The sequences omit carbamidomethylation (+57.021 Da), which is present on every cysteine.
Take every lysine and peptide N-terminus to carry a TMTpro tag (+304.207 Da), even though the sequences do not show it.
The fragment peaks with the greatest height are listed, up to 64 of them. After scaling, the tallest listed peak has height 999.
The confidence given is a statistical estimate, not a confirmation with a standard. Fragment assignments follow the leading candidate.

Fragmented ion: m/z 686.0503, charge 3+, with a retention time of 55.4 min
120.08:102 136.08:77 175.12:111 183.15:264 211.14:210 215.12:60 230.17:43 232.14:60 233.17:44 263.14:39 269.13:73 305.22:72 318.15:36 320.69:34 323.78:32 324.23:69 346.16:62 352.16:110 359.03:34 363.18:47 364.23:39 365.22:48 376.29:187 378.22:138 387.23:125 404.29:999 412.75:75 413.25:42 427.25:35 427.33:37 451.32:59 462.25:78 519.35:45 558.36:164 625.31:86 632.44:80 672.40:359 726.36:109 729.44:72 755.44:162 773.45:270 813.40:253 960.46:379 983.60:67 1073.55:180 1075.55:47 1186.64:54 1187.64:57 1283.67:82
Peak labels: 120.08 = F immonium | 136.08 = Y immonium | 175.12 = y1 | 183.15 = int PL-CO | 211.14 = int PL | 215.12 = y2-NH3 | 232.14 = y2 | 269.13 = int PGN | 305.22 = whole tag | 324.23 = int PLL | 346.16 = y3-NH3 | 363.18 = y3 | 376.29 = a1 | 404.29 = b1 | 462.25 = y4 | 558.36 = b3 | 625.31 = y5 | 672.40 = b4 | 726.36 = y6 | 755.44 = b5-H2O | 773.45 = b5 | 813.40 = y7 | 960.46 = y8 | 983.60 = b7 | 1073.55 = y9 | 1186.64 = y10 | 1187.64 = y10 13C | 1283.67 = y11
Sequence: VPGNTPLLFSTYVMGR, confident
Calculated monoisotopic mass: 2055.1148 Da; Precursor mass error: +6.9 ppm; Matched intensity: 79%; Backbone bonds with an ion: 14 of 15; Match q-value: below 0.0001; Protein match: Cholesterol 24-hydroxylase (Cyp46a1, Q9WVK8); Protein's organism: Mus musculus; Residues the ladder does not order: P2-G3

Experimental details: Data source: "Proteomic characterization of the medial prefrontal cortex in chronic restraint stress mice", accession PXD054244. The sample was taken from Mus musculus. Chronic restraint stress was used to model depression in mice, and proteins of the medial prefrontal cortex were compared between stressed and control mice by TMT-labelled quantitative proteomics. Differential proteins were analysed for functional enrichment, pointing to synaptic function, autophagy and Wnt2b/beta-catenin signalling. Conditions of this sample: material: medial prefrontal cortex. Enzyme: trypsin. Run on Orbitrap Fusion Lumos.